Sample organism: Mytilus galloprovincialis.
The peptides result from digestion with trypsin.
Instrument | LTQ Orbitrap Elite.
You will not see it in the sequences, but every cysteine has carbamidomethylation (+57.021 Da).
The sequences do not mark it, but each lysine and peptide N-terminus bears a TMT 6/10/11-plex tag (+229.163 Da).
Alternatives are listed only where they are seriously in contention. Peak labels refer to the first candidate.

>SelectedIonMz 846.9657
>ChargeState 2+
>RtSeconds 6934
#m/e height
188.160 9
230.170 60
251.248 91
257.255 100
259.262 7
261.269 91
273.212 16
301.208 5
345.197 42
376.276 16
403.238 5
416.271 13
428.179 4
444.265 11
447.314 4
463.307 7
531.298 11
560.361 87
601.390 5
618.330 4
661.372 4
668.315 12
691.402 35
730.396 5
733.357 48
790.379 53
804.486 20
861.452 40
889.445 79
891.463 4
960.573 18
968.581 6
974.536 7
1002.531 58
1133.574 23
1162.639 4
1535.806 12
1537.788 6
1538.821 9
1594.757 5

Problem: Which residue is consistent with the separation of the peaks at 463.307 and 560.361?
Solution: The spacing comes out at 97.054. That corresponds to proline (P), residue mass 97.053.

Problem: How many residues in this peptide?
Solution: It contains 12 residues.

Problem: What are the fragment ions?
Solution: y1 376.28, y2 463.31, y3 560.36, y4 691.40, y5 804.49, y7 960.57, y9 1162.64, b1 345.20, b2 444.27, b3 531.30, b4 618.33, b5 733.36, b6 790.38, b7 889.45, b8 1002.53, b9 1133.57, a2 416.27, a7 861.45, a8 974.54, intact tag 230.17

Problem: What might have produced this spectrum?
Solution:
  DVSSDGVIMPSK - confident, 99%